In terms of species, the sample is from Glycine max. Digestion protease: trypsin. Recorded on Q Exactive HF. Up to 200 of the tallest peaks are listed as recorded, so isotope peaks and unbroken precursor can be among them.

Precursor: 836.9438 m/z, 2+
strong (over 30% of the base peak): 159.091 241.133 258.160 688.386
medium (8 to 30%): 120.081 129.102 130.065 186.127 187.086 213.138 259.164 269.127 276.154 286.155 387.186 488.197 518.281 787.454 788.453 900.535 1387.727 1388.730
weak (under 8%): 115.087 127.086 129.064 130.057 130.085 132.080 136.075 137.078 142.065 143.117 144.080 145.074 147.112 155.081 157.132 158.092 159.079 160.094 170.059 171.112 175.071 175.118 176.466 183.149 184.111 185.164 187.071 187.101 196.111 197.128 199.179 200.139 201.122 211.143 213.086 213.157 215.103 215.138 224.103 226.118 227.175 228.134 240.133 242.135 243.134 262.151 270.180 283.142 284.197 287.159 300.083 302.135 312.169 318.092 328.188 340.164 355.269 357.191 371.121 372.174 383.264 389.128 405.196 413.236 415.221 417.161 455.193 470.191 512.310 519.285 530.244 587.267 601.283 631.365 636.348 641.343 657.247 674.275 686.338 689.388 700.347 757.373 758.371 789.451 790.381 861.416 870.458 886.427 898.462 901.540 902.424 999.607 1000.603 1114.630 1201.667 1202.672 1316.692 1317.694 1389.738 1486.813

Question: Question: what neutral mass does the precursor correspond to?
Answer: From (m/z − 1.00728) × 2 we get 1671.873 Da.

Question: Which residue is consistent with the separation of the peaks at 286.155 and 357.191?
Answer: Gap 71.036: alanine (A), residue mass 71.037.

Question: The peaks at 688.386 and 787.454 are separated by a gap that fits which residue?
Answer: It works out to 99.068, which fits valine (V) (residue mass 99.068).

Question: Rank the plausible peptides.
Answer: WVADSDVIVGILEEK
Est. probability: 0.99

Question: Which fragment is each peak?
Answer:
- 129.102: y1-H2O+
- 130.085: y1-NH3+
- 143.117: internal-VA-CO
- 147.112: y1+
- 159.091: immonium W
- 160.094: immonium W 13C
- 171.112: internal-VA
- 185.164: internal-VI-CO
- 187.071: internal-AD
- 199.179: internal-IL-CO
- 213.157: internal-VI
- 215.103: internal-DV
- 215.138: internal-LE-CO
- 227.175: internal-IL
- 243.134: internal-LE
- 258.160: a2+
- 259.164: a2+ 13C
- 270.180: internal-IVG
- 276.154: y2+
- 284.197: internal-GIL
- 286.155: b2+
- 287.159: b2+ 13C
- 300.083: internal-DSD-H2O
- 302.135: internal-SDV
- 318.092: internal-DSD
- 328.188: internal-DVI
- 357.191: b3+
- 372.174: internal-LEE
- 383.264: internal-IVGI
- 387.186: y3-H2O+
- 389.128: internal-ADSD
- 405.196: y3+
- 413.236: internal-GILE
- 415.221: internal-SDVI
- 417.161: internal-DSDV
- 518.281: y4+
- 519.285: y4+ 13C
- 631.365: y5+
- 674.275: b6+
- 688.386: y6+
- 689.388: y6+ 13C
- 787.454: y7+
- 788.453: y7+ 13C
- 789.451: y7+ 13C2
- 886.427: b8+
- 900.535: y8+
- 901.540: y8+ 13C
- 999.607: y9+
- 1000.603: y9+ 13C
- 1114.630: y10+
- 1201.667: y11+
- 1202.672: y11+ 13C
- 1316.692: y12+
- 1317.694: y12+ 13C
- 1387.727: y13+
- 1388.730: y13+ 13C
- 1389.738: y13+ 13C2

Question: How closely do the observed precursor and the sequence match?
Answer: The calculated value is m/z 836.9433, and the resulting error is +0.7 ppm.

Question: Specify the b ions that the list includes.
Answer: b2, b3, b6 and b8.

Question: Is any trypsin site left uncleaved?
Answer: Missed cleavages: none.